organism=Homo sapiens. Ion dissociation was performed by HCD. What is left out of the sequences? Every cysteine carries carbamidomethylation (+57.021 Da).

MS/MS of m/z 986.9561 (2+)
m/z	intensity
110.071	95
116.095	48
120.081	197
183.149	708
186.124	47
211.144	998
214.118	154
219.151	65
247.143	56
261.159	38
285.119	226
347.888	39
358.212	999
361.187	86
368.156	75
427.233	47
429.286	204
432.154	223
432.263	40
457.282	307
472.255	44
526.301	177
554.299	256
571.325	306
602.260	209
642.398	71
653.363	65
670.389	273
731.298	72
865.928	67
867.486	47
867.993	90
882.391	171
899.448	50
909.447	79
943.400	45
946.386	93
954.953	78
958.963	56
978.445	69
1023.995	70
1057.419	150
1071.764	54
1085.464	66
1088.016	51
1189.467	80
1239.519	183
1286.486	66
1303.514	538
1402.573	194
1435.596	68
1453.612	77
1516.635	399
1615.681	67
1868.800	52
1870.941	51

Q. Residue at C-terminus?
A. E (glutamate).

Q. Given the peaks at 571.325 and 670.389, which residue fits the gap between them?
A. Subtraction gives 99.064, which matches the residue mass of valine (V) (99.068).

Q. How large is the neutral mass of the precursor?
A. The expression (m/z − 1.00728) × 2 evaluates to 1971.898 Da.

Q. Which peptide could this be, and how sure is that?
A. PLFVNVNDQTNEGIM[Oxidation]HE
Conf.: secure, 99%

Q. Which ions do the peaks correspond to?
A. 110.071 = imm H, 120.081 = imm F, 183.149 = a2, 186.124 = internal VN-CO, 211.144 = b2, 214.118 = internal VN, 247.143 = internal FV, 261.159 = internal LF, 285.119 = y2, 358.212 = b3, 361.187 = internal FVN, 368.156 = y3-CH4SO, 429.286 = a4, 432.154 = y3, 457.282 = b4, 554.299 = b5-NH3, 571.325 = b5, 602.260 = y5, 642.398 = a6, 653.363 = b6-NH3, 670.389 = b6, 731.298 = y6, 882.391 = y8-CH4SO, 899.448 = b8, 946.386 = y8, 954.953 = parent-CH4SO²⁺, 978.445 = parent-NH3²⁺, 1057.419 = y9-NH3, 1189.467 = y10, 1239.519 = y11-CH4SO, 1286.486 = y11-NH3, 1303.514 = y11, 1402.573 = y12, 1516.635 = y13, 1615.681 = y14

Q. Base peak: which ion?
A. The ion b3 accounts for m/z 358.212: the first 3 residues (PLF), charge 1+.

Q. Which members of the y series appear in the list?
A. y2, y3, y5, y6, y8, y10, y11, y12, y13 and y14.

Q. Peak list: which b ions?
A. b2, b3, b4, b5, b6 and b8.

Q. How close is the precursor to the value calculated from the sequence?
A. The error is -1.0 ppm relative to the theoretical m/z of 986.9571.